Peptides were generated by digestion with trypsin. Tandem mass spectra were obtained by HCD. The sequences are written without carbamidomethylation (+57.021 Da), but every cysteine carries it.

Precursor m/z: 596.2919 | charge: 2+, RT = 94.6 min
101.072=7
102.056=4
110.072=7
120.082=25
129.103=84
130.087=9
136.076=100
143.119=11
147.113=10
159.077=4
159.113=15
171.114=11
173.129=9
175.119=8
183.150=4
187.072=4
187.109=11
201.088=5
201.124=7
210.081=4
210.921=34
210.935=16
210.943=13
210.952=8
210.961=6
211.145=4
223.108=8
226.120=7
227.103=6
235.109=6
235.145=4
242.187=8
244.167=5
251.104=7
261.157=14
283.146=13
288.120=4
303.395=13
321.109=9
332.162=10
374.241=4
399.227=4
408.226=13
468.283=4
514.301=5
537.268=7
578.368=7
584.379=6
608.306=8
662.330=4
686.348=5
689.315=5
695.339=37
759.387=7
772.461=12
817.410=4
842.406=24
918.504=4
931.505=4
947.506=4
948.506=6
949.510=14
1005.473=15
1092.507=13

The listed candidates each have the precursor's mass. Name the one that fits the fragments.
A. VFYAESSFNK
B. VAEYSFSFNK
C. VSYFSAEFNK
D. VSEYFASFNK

Best fit: C

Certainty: 99%
Peak labels: 147.113 -> y1 +K, 261.157 -> y2 +N, 408.226 -> y3 +F, 537.268 -> y4 +E, 608.306 -> y5 +A, 695.339 -> y6 +S, 842.406 -> y7 +F, 1005.473 -> y8 +Y, 1092.507 -> y9 +S, 187.109 -> b2 +VS, 129.103 -> y1-18, 130.087 -> y1-17, 332.162 -> b3-18, 159.113 -> a2, 159.077 -> int(SA), 201.088 -> int(AE), 223.108 -> int(SY-28), 235.109 -> int(FS), 251.104 -> int(SY), 288.120 -> int(SAE), 102.056 -> imm(E), 120.082 -> imm(F), 136.076 -> imm(Y)